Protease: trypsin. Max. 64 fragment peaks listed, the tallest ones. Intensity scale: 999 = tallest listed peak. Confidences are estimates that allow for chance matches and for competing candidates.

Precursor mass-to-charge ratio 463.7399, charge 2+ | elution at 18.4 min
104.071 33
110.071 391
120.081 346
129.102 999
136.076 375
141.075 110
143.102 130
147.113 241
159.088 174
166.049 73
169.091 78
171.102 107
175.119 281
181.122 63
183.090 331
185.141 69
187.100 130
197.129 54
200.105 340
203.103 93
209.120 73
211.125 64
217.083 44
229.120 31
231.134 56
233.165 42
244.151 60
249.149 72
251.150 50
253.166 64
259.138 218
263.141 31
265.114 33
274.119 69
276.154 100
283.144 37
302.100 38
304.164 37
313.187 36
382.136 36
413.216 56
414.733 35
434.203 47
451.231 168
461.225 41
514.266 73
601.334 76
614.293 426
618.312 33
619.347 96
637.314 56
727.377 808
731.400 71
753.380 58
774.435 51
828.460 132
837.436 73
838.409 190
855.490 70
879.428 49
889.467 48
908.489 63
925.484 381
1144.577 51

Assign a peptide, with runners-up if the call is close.
AQLYFER
Estimated probability: 99%
Could also be: -

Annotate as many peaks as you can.
m/z 120.08: imm. F
m/z 136.08: imm. Y
m/z 175.12: y1
m/z 200.11: b2
m/z 304.16: y2
m/z 313.19: b3
m/z 434.20: y3-NH3
m/z 451.23: y3
m/z 614.29: y4
m/z 727.38: y5
m/z 838.41: y6-NH3

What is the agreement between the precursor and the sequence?
The mass error is -0.6 ppm, as the calculated m/z is 463.7402.

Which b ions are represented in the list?
b2 and b3.

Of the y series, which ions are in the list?
y1, y2, y3, y4 and y5.